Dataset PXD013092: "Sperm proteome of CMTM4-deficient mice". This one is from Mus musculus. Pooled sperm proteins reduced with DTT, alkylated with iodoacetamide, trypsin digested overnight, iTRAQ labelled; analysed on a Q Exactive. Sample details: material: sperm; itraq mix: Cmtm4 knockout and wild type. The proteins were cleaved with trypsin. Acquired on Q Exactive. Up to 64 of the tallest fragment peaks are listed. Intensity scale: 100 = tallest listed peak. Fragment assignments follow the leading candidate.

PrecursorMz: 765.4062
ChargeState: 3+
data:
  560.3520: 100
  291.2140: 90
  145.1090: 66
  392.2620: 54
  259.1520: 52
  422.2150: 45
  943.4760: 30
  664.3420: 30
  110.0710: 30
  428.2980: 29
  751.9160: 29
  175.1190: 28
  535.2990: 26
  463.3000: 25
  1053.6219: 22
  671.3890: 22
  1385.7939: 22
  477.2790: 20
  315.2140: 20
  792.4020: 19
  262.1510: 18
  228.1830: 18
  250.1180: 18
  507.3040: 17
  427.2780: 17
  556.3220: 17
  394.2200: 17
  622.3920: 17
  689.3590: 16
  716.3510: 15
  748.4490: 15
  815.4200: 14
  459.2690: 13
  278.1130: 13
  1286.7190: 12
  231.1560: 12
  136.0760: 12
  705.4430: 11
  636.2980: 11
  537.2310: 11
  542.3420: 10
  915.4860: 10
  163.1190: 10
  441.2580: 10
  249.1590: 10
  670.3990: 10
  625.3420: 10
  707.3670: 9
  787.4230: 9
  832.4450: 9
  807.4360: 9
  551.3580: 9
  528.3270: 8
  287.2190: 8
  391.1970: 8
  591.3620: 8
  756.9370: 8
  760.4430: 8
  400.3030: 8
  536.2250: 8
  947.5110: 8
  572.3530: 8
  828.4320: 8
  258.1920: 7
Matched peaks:
y1 +K(itraq4) 291.2140
y2 +T 392.2620
y3 +A 463.3000
y4 +P 560.3520
y7 +C(cam)VQ 947.5110
y11^2 751.9160
b1 +(itraq4)-N 259.1520
b2 +Y 422.2150
b3 +L 535.2990
b4 +E 664.3420
b5 +Q 792.4020
y4-H2O 542.3420
y5-H2O 670.3990
y5-NH3 671.3890
y12-NH3^2 807.4360
b14-NH3^2 943.4760
a1 231.1560
a2 394.2200
a3 507.3040
int(PGK(itraq4)) 427.2780
int(GK(itraq4)E-H2O) 441.2580
int(GK(itraq4)E) 459.2690
int(PGK(itraq4)E) 556.3220
int(PGK(itraq4)EC(cam)) 716.3510
int(PGK(itraq4)EC(cam)V) 815.4200
immonium Y 136.0760
cleaved tag 145.1090
Potential peptides:
* (itraq4)-NYLEQPGK(itraq4)EC(cam)VQPATK(itraq4) | 99%
PTMs: an iTRAQ 4-plex tag on the N-terminus, an iTRAQ 4-plex tag on K8, carbamidomethylation on C10 and an iTRAQ 4-plex tag on K16; Mass error: -5.8 ppm; Share of listed intensity explained: 61%; Cleavages seen: 10 of 15; Protein: Sarcoplasmic/endoplasmic reticulum calcium ATPase 2 (Atp2a2, O55143); Stretches of unproven order: P6-E9, C10-Q12